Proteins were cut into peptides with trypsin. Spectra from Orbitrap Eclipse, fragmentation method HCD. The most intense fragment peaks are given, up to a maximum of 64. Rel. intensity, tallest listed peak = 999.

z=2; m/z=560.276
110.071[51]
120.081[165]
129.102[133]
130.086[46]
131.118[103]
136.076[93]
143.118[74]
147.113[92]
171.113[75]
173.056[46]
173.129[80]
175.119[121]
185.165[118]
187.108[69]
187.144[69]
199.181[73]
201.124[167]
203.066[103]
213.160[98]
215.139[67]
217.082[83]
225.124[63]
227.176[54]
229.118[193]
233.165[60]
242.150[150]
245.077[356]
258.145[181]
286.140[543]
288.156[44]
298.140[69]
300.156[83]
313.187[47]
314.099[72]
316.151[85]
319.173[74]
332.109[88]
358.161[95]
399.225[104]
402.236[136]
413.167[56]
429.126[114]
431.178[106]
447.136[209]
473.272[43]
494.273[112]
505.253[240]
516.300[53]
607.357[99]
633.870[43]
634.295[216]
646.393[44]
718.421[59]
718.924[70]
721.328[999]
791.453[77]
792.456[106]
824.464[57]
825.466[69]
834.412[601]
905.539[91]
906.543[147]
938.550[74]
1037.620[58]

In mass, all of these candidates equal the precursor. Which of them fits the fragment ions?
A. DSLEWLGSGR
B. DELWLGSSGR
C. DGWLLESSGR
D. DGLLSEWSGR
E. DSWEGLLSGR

(D)

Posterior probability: 0.99
Assignments: [(175.12, "y_1"), (319.17, "y_3"), (505.25, "y_4"), (634.30, "y_5"), (721.33, "y_6"), (834.41, "y_7"), (173.06, "b_2"), (286.14, "b_3"), (399.23, "b_4"), (258.15, "a_3")]